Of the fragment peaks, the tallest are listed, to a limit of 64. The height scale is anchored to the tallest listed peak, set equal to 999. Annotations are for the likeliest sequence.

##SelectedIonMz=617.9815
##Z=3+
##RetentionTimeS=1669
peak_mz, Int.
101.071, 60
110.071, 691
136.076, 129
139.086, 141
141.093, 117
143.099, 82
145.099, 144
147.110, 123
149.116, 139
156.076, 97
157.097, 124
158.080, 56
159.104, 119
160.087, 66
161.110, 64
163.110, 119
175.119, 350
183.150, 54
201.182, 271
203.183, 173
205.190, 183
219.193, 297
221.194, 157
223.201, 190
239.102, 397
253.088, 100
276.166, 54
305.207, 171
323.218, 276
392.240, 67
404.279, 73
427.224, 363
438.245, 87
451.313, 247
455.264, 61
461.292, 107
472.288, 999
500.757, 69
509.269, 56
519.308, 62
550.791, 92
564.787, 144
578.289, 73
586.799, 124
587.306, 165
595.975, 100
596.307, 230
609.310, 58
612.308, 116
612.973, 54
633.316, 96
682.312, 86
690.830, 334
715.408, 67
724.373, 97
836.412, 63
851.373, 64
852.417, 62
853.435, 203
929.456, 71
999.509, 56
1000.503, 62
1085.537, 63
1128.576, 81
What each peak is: 175.119: y1 +R; 472.288: y4 +PLS; 587.306: y5 +D; 724.373: y6 +H; 852.417: y7 +Q; 999.509: y8 +F; 853.435: b4; 427.224: b4²⁺; 1000.503: b5 +F; 500.757: b5²⁺; 1128.576: b6 +Q; 564.787: b6²⁺; 633.316: b7²⁺ +H; 690.830: b8²⁺ +D; 455.264: y4-NH3; 836.412: b4-NH3; 682.312: b8-NH3²⁺; 612.308: parent-NH3³⁺; 101.071: Imm-Q; 110.071: Imm-H; 136.076: Imm-Y
Best hit: (+304.21)-RYNDFQHDPLSR (99%)
Mods: an iTRAQ 8-plex tag on the N-terminus
Elemental formula: C74[13C]7H122N25[15N]O24
Calculated mass: 1850.9330 Da
Explained intensity: 44%
Cleavages seen: 6 of 11
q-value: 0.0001
Observed mass: 1850.923 Da
Residues whose order the peaks leave open: R1-D4, P9-S11

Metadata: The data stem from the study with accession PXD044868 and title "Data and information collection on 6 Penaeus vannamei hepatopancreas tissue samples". Sample species: Penaeus vannamei. Experimental condition: material: hepatopancreas; treatment: white spot syndrome virus infection; time: 12 h post infection. Peptides were produced with trypsin as the protease. For these measurements the instrument was Q Exactive HF.